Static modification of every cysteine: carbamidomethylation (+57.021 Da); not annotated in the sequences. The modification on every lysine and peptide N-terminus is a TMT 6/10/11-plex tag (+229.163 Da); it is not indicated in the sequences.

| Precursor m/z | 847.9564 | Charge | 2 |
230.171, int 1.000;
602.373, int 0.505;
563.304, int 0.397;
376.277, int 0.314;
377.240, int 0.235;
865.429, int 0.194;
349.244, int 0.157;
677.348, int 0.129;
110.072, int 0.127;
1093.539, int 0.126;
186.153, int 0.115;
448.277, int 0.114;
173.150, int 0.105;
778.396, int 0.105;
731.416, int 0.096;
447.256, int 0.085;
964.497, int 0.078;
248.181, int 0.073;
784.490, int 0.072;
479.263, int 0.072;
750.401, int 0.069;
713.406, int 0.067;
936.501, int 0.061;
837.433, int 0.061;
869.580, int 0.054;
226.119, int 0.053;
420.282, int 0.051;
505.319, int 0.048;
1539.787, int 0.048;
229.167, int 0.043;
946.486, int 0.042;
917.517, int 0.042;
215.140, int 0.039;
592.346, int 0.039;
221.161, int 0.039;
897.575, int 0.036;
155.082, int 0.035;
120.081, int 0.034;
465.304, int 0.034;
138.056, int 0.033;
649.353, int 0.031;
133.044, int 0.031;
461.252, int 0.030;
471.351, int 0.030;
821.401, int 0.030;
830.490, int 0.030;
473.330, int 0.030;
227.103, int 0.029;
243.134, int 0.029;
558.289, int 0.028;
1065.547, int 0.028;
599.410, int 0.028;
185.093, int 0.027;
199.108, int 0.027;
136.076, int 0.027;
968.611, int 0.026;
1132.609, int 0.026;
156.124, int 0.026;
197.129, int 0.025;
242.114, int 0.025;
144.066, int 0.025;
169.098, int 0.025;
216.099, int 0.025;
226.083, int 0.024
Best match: FAN(+0.98)NTSVEPQ(+0.98)K
Estimated confidence: 99%
Alternative assignments: none in contention
PTMs: deamidation on N3 and deamidation on Q10 | Theoretical neutral mass: 1693.8929 Da | Precursor error: +3.2 ppm | Cleavages seen: 10 of 10 | From protein: Inactive pancreatic lipase-related protein 1 (Pnliprp1, Q5BKQ4) | Species: Mus musculus | Observed mass: 1693.898 Da
Peak labels:
230.171, int 1.000 [tag ion];
602.373, int 0.505 [y3];
563.304, int 0.397 [b3];
376.277, int 0.314 [y1];
377.240, int 0.235 [b1];
865.429, int 0.194 [b6];
349.244, int 0.157 [a1];
677.348, int 0.129 [b4];
110.072, int 0.127 [n/a];
1093.539, int 0.126 [b8];
186.153, int 0.115 [n/a];
448.277, int 0.114 [b2];
173.150, int 0.105 [n/a];
778.396, int 0.105 [b5];
731.416, int 0.096 [y4];
447.256, int 0.085 [n/a];
964.497, int 0.078 [b7];
248.181, int 0.073 [n/a];
784.490, int 0.072 [n/a];
479.263, int 0.072 [n/a];
750.401, int 0.069 [a5];
713.406, int 0.067 [y4-18];
936.501, int 0.061 [a7];
837.433, int 0.061 [a6];
869.580, int 0.054 [n/a];
226.119, int 0.053 [n/a];
420.282, int 0.051 [a2];
505.319, int 0.048 [y2];
1539.787, int 0.048 [n/a];
229.167, int 0.043 [n/a];
946.486, int 0.042 [b7-18];
917.517, int 0.042 [y6];
215.140, int 0.039 [n/a];
592.346, int 0.039 [n/a];
221.161, int 0.039 [n/a];
897.575, int 0.036 [n/a];
155.082, int 0.035 [n/a];
120.081, int 0.034 [imm F];
465.304, int 0.034 [n/a];
138.056, int 0.033 [n/a];
649.353, int 0.031 [a4];
133.044, int 0.031 [n/a];
461.252, int 0.030 [n/a];
471.351, int 0.030 [n/a];
821.401, int 0.030 [n/a];
830.490, int 0.030 [y5];
473.330, int 0.030 [n/a];
227.103, int 0.029 [int(EP)];
243.134, int 0.029 [n/a];
558.289, int 0.028 [y8-17^2];
1065.547, int 0.028 [a8];
599.410, int 0.028 [n/a];
185.093, int 0.027 [n/a];
199.108, int 0.027 [int(EP-28)];
136.076, int 0.027 [n/a];
968.611, int 0.026 [n/a];
1132.609, int 0.026 [y8];
156.124, int 0.026 [n/a];
197.129, int 0.025 [n/a];
242.114, int 0.025 [n/a];
144.066, int 0.025 [n/a];
169.098, int 0.025 [n/a];
216.099, int 0.025 [int(NT)];
226.083, int 0.024 [n/a]

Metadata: The biological source of the sample is Mus musculus. Sample details: strain: C57BL/6J; material: pancreatic islets.